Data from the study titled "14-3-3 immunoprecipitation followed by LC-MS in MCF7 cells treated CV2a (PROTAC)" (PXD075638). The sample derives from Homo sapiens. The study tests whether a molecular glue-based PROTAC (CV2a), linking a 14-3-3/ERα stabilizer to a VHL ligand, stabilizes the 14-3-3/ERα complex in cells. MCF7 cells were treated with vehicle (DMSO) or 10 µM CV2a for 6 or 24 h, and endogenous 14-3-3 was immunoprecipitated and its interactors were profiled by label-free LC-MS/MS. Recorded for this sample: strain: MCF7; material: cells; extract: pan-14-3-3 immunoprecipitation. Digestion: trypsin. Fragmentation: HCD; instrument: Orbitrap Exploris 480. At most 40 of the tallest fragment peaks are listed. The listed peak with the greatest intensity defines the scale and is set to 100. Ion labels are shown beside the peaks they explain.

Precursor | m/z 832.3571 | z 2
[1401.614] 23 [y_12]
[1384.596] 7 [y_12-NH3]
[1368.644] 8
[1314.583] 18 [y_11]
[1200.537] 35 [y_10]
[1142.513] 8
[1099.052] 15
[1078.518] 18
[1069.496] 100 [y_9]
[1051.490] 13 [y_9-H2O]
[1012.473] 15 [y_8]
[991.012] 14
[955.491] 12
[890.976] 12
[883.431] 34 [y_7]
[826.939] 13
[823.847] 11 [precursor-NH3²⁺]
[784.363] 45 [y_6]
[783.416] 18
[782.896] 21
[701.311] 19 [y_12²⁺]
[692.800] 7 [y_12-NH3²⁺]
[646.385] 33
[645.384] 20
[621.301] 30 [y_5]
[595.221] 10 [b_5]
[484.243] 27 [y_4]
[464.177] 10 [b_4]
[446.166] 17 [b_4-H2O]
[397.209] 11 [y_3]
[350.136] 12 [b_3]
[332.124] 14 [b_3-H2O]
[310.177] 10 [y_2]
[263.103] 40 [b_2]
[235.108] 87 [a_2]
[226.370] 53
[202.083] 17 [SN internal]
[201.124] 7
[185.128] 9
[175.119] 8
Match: DFSNMGEVYHSSYK - 0.99
Modifications: none; Molecular formula: C73H102N18O25S; Calculated monoisotopic mass: 1662.6984 Da; Precursor mass error: +0.7 ppm; Bonds covered: 11 of 13; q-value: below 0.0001; Taxon: Homo sapiens; Neutral mass: 1662.700 Da